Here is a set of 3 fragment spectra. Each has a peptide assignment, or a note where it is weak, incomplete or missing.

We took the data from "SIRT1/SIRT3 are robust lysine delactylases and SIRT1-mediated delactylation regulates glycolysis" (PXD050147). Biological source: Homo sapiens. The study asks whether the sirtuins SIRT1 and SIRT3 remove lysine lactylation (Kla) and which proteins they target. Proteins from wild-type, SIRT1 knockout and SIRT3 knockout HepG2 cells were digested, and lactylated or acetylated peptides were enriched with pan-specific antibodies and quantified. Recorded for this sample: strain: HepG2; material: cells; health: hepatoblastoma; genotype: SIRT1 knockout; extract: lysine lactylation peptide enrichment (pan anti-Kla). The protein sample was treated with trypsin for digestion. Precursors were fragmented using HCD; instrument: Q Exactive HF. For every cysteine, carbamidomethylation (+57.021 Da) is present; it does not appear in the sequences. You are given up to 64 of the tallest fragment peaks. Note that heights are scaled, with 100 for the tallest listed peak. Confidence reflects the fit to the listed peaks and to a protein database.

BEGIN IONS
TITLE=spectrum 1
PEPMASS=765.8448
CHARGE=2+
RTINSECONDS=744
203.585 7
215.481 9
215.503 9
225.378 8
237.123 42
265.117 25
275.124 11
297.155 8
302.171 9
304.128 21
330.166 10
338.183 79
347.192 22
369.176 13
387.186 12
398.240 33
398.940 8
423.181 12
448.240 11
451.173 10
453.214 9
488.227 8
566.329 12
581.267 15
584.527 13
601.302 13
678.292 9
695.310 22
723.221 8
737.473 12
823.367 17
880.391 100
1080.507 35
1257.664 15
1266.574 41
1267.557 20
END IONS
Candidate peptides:
- YTGEK(lac)GQNQDYR (highly likely)
Formula: C64H95N19O25
Calculated monoisotopic mass: 1529.6746 Da
Species: Homo sapiens
Observed mass: 1529.675 Da
Cleavage: one end was not made by the enzyme
Annotated peaks: 237.123 (a2), 265.117 (b2), 302.171 (internal-EK(lac)-CO), 304.128 (b3-H2O), 330.166 (internal-EK(lac)), 338.183 (y2), 369.176 (internal-GEK(lac)-H2O), 387.186 (internal-GEK(lac)), 453.214 (y3), 581.267 (y4), 678.292 (y5-NH3), 695.310 (y5), 823.367 (y6), 880.391 (y7), 1080.507 (y8), 1266.574 (y10)

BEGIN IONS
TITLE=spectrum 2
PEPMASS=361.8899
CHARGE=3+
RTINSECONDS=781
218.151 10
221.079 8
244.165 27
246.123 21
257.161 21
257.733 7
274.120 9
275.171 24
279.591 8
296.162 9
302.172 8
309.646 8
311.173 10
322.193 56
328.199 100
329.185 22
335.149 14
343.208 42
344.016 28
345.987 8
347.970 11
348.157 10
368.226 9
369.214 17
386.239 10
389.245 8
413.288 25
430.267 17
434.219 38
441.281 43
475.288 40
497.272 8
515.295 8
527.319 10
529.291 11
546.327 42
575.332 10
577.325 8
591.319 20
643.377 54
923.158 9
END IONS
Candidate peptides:
- KGAAIPAK(lac)GAK (more likely than not)
Observed mass: 1082.648 Da
Annotated peaks: 218.151 (y2), 257.161 (b3), 275.171 (y3), 311.173 (b4-NH3), 322.193 (y6++), 328.199 (b4), 329.185 (internal-AK(lac)G), 369.214 (internal-PAK(lac)), 413.288 (a5), 441.281 (b5), 475.288 (y4), 497.272 (internal-PAK(lac)GA), 546.327 (y5), 643.377 (y6)

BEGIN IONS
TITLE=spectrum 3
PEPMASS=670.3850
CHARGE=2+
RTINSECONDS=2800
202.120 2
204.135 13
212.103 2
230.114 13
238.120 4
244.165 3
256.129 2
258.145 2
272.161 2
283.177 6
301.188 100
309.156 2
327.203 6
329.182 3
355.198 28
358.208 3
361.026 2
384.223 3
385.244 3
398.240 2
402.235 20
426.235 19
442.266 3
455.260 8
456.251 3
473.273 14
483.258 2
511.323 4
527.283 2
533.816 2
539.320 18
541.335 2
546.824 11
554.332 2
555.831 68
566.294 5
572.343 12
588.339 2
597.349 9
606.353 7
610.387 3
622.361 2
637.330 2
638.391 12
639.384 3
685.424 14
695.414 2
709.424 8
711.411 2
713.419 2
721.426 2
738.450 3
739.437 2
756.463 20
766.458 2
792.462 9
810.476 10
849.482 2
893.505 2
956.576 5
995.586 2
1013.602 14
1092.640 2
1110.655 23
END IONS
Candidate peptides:
- GATPGK(lac)ALVATPGK (more likely than not)
Observed mass: 1338.755 Da
Annotated peaks: 202.120 (a3), 204.135 (y2), 212.103 (b3-H2O), 230.114 (b3), 238.120 (internal-TPG-H2O), 244.165 (internal-K(lac)A-CO), 256.129 (internal-TPG), 258.145 (internal-GK(lac)), 272.161 (internal-K(lac)A), 283.177 (y3-H2O), 301.188 (y3), 309.156 (b4-H2O), 329.182 (internal-GK(lac)A), 355.198 (internal-PGK(lac)), 384.223 (y4-H2O), 385.244 (internal-K(lac)AL), 402.235 (y4), 426.235 (internal-PGK(lac)A), 442.266 (internal-GK(lac)AL), 455.260 (y5-H2O), 456.251 (y5-NH3), 473.273 (y5), 539.320 (internal-PGK(lac)AL), 546.824 (y11-H2O++), 554.332 (y6-H2O), 555.831 (y11++), 566.294 (b6-H2O), 572.343 (y6), 597.349 (y12-H2O++), 606.353 (y12++), 637.330 (b7-H2O), 638.391 (internal-PGK(lac)ALV), 685.424 (y7), 738.450 (y8-H2O), 739.437 (y8-NH3), 756.463 (y8), 849.482 (b9-H2O), 956.576 (y9), 995.586 (y10-H2O), 1013.602 (y10), 1092.640 (y11-H2O), 1110.655 (y11)